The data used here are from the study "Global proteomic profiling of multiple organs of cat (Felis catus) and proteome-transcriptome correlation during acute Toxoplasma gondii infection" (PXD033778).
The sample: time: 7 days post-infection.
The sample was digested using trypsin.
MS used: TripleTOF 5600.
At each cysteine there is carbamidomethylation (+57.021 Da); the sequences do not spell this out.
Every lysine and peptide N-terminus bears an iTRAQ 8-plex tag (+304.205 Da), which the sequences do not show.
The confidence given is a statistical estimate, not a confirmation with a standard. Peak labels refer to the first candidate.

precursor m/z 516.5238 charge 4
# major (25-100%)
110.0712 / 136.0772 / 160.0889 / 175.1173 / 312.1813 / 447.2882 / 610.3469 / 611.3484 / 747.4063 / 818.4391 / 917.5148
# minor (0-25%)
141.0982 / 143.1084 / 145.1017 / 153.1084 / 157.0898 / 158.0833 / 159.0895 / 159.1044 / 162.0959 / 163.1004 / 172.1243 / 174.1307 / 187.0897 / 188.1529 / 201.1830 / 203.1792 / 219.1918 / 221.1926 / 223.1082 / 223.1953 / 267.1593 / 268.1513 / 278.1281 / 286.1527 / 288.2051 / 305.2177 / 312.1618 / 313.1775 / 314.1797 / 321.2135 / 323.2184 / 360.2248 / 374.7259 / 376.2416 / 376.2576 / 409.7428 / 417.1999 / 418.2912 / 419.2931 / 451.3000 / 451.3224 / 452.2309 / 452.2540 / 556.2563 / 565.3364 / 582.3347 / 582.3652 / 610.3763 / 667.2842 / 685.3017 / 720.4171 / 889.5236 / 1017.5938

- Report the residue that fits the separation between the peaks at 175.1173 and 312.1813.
  Gap 137.0640: histidine (H), residue mass 137.0589.

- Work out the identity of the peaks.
  110.07 = Imm-H, 136.08 = Imm-Y, 747.41 = b4, 312.18 = y2, 818.44 = b5, 610.35 = b3, 175.12 = y1, 447.29 = b2, 917.51 = b6, 582.37 = a3, 556.26 = y4, 889.52 = a6, 565.34 = b8++, 667.28 = y6-NH3, 419.29 = a2

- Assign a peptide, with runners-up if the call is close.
  1) AAYHAVVLSYGAEDHR, 90%

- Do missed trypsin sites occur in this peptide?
  The peptide contains none.

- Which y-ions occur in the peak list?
  y1, y2 and y4.

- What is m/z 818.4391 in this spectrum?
  The signal at m/z 818.4391 corresponds to b5, namely the first 5 residues (AAYHA), charge 1+.